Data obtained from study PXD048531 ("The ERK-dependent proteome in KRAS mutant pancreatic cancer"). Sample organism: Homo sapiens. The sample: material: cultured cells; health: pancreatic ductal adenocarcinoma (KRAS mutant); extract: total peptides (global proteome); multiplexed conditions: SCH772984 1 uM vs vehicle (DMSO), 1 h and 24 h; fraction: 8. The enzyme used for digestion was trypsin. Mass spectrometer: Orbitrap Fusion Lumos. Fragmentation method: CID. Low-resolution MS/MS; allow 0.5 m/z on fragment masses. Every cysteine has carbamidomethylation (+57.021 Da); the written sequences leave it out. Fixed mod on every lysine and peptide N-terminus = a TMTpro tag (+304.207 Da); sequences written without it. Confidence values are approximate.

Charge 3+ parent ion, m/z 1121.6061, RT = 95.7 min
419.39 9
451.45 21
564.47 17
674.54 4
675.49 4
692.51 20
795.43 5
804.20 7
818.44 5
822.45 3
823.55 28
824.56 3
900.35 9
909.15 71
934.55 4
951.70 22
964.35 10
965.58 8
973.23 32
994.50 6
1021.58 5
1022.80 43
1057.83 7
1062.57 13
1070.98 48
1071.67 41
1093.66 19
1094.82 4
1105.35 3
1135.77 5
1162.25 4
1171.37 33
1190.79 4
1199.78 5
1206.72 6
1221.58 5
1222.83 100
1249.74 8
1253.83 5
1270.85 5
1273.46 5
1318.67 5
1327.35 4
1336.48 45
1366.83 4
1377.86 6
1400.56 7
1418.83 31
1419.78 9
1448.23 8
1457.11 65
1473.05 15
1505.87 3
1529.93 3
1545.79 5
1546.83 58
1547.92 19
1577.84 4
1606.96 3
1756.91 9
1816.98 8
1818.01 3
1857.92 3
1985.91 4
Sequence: NPSTNFQEPVQPLTQQQVAQMQLK (prob. 99%)
Mods: only the fixed ones
Matched intensity: 88%
Bonds covered: 18 of 23
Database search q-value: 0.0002
Source protein: Spermidine synthase (SRM, P19623)
Residues: 254-277
Protein's organism: Homo sapiens
Observed mass: 3361.796 Da
Stretches of unproven order: P2-N5, P9-V10, Q17-V18
Peak annotations:
419.39 9 b1
451.45 21 y1
564.47 17 y2
674.54 4 y3-H2O
675.49 4 unassigned
692.51 20 y3
795.43 5 unassigned
804.20 7 y11^2+
818.44 5 b5
822.45 3 b12^2+
823.55 28 y4
824.56 3 y4 13C
900.35 9 y13-H2O^2+
909.15 71 y13^2+
934.55 4 y5-NH3
951.70 22 y5
964.35 10 y14-H2O^2+
965.58 8 unassigned
973.23 32 y14^2+
994.50 6 unassigned
1021.58 5 unassigned
1022.80 43 y15^2+ or y6
1057.83 7 b16^2+
1062.57 13 y16-H2O^2+ or y16-NH3^2+
1070.98 48 y16^2+
1071.67 41 unassigned
1093.66 19 b7
1094.82 4 b7 13C
1105.35 3 unassigned
1135.77 5 y17^2+
1162.25 4 b18-H2O^2+
1171.37 33 b18^2+
1190.79 4 y18-H2O^2+
1199.78 5 y18^2+
1206.72 6 b19^2+
1221.58 5 unassigned
1222.83 100 b8
1249.74 8 y8
1253.83 5 unassigned
1270.85 5 b20^2+
1273.46 5 y19^2+
1318.67 5 unassigned
1327.35 4 b21-H2O^2+
1336.48 45 b21^2+
1366.83 4 unassigned
1377.86 6 y9
1400.56 7 unassigned
1418.83 31 b10
1419.78 9 b10 13C
1448.23 8 unassigned
1457.11 65 b23^2+
1473.05 15 y23^2+
1505.87 3 y10
1529.93 3 b11-NH3
1545.79 5 unassigned
1546.83 58 b11
1547.92 19 b11 13C
1577.84 4 unassigned
1606.96 3 y11
1756.91 9 b13
1816.98 8 y13
1818.01 3 y13 13C
1857.92 3 b14
1985.91 4 unassigned